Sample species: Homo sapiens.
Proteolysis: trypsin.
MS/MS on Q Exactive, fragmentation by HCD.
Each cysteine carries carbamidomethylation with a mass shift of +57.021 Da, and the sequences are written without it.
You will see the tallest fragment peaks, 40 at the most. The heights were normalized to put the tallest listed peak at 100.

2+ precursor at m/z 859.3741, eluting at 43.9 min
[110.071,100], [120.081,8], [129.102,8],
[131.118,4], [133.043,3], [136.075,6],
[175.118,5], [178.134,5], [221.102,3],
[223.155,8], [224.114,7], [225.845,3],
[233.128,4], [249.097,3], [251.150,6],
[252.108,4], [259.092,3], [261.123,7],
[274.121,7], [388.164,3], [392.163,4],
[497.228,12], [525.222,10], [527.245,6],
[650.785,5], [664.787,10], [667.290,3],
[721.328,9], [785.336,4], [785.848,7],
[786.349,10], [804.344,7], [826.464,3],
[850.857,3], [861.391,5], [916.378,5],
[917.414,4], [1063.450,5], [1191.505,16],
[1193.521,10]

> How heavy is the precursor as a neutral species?
That works out to 1716.734 Da: (m/z − 1.00728) × 2.

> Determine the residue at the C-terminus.
E = glutamate.

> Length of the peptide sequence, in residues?
The peptide is 13 residues long.

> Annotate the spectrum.
110.071 [imm H], 120.081 [imm F], 133.043 [imm C(cam)], 136.075 [imm Y], 223.155 [internal-HI-CO], 224.114 [internal-NH-CO], 233.128 [internal-PY-CO], 251.150 [internal-HI], 252.108 [internal-NH], 259.092 [y2-H2O+], 261.123 [internal-PY], 274.121 [b2+], 388.164 [b3+], 392.163 [internal-PYM], 497.228 [a4+], 525.222 [b4+], 527.245 [y4+], 664.787 [b10++], 667.290 [internal-PYMFQ], 721.328 [b11++], 785.336 [b6+], 785.848 [b12++], 786.349 [b12++ 13C], 804.344 [internal-PYMFQH], 850.857 [parent-NH3++], 916.378 [b7+], 1063.450 [b8+], 1191.505 [b9+], 1193.521 [y9+]

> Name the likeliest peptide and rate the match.
* ICNHPYMFQHIEE, 99%